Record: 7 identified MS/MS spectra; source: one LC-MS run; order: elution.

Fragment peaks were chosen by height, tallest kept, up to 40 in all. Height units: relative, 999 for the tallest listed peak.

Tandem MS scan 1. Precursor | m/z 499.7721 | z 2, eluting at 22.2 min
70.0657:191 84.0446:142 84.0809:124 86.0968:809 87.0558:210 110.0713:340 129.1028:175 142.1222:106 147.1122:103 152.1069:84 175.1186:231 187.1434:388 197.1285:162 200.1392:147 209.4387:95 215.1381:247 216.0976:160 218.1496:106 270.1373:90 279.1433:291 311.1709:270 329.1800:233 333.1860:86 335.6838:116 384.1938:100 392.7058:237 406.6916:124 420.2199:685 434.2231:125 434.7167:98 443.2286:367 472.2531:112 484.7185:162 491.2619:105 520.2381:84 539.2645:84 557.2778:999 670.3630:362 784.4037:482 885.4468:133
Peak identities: {"86.0968": "Imm-L/I", "87.0558": "Imm-N", "110.0713": "Imm-H", "175.1186": "y1", "187.1434": "a2", "197.1285": "b2-H2O", "215.1381": "b2", "216.0976": "int TN", "270.1373": "y5-H2O²⁺", "279.1433": "y5²⁺", "311.1709": "b3-H2O", "329.1800": "b3", "333.1860": "y3", "335.6838": "y6²⁺", "384.1938": "y7-NH3²⁺", "392.7058": "y7²⁺", "420.2199": "y4", "434.2231": "y8-H2O²⁺", "434.7167": "y8-NH3²⁺", "443.2286": "y8²⁺", "491.2619": "p-NH3²⁺", "539.2645": "y5-H2O", "557.2778": "y5", "670.3630": "y6", "784.4037": "y7", "885.4468": "y8"}
Putative peptide: LTNLHSASR
How sure: 99%

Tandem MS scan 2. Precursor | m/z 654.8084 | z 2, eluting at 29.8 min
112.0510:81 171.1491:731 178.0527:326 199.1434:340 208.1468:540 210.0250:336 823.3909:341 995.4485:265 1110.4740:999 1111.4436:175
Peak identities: {"171.1491": "a2", "199.1434": "b2", "823.3909": "y6", "995.4485": "y8", "1110.4740": "y9"}
Putative peptide: VVDGDYQVEER
How sure: 90%

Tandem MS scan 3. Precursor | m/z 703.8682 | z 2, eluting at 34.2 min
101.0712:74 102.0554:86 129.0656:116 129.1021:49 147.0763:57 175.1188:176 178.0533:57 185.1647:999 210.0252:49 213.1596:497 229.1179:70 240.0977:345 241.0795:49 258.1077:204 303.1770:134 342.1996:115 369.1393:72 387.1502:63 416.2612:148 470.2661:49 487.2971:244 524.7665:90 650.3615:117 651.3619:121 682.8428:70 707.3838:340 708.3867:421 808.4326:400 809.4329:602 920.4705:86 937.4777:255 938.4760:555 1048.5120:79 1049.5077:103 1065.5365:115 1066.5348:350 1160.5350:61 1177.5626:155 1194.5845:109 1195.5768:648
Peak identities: {"101.0712": "Imm-Q", "102.0554": "Imm-E", "175.1188": "y1", "185.1647": "a2", "213.1596": "b2", "229.1179": "int VE", "240.0977": "int EQ-H2O", "258.1077": "int EQ", "303.1770": "y2", "342.1996": "b3", "369.1393": "int EQE-H2O", "387.1502": "int EQE", "416.2612": "y3", "470.2661": "b4", "487.2971": "y4", "650.3615": "y5", "707.3838": "y6", "808.4326": "y7", "937.4777": "y8", "1048.5120": "y9-NH3", "1049.5077": "y9-NH3+i", "1065.5365": "y9", "1177.5626": "y10-NH3", "1194.5845": "y10"}
Putative peptide: LVEQETGYALQR
How sure: 99%

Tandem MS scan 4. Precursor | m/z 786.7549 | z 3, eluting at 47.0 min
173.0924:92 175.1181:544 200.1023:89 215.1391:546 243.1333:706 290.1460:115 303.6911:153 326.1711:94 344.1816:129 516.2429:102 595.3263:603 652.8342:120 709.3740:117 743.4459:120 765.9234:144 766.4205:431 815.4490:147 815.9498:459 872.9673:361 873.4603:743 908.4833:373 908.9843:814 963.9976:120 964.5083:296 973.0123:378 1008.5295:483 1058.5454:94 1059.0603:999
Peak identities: {"173.0924": "int TA", "175.1181": "y1", "200.1023": "int AQ", "215.1391": "a2", "243.1333": "b2", "290.1460": "y2", "326.1711": "b3-H2O", "344.1816": "b3", "516.2429": "y4", "595.3263": "y10²⁺", "652.8342": "y11²⁺", "709.3740": "y12²⁺", "765.9234": "y13²⁺", "815.4490": "y14²⁺", "872.9673": "y15²⁺", "908.4833": "y16²⁺", "963.9976": "y17-NH3²⁺", "1058.5454": "y19²⁺"}
Putative peptide: LETAQADVLLDHLGPIRPEDR
How sure: 99%

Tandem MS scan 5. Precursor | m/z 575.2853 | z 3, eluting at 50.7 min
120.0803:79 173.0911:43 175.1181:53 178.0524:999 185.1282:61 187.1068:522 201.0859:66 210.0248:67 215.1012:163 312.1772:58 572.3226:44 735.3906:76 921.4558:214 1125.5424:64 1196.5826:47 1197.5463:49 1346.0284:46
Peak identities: {"120.0803": "Imm-F", "173.0911": "int AE-CO", "175.1181": "y1", "185.1282": "int IA", "187.1068": "a2", "201.0859": "int AE", "215.1012": "b2", "312.1772": "y2", "572.3226": "y4", "735.3906": "y5", "921.4558": "y7", "1125.5424": "y9", "1196.5826": "y10"}
Putative peptide: DVIAEAGFGEYFIHR
How sure: 99%

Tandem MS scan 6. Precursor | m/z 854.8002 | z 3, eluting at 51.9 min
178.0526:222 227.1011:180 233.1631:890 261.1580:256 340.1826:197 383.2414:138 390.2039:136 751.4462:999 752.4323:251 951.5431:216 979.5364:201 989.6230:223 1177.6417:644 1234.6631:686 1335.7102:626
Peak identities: {"227.1011": "int PE", "233.1631": "a2", "261.1580": "b2", "340.1826": "int PEL", "383.2414": "y3", "390.2039": "b3", "751.4462": "y7", "951.5431": "y9", "979.5364": "y19²⁺", "1177.6417": "y11", "1234.6631": "y12", "1335.7102": "y13"}
Putative peptide: IFESQPELVALTGPESLPASLHVK
How sure: 90%

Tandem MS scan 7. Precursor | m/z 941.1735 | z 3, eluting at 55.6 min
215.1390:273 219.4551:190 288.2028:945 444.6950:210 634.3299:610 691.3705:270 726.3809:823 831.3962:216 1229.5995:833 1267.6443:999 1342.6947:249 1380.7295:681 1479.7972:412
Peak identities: {"215.1390": "b2", "288.2028": "y2", "634.3299": "b11²⁺", "726.3809": "y6", "1229.5995": "y11", "1267.6443": "b11", "1342.6947": "y12", "1380.7295": "b12", "1479.7972": "b13"}
Putative peptide: TLLEPLREEADLVLDTSSLSVHDLR
How sure: 90%

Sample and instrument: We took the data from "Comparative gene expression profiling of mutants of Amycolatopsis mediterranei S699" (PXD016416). Derived from Amycolatopsis mediterranei S699. Cells lysed in SDS/DTT buffer with heat-freeze cycles and bead beating, acetone/TCA precipitation, trypsin digestion (in-solution or in-gel), nanoLC C18 reversed-phase with data-dependent MS/MS on an Orbitrap. Sample details: material: cells. The digesting enzyme was trypsin. The peptides were measured on Q Exactive.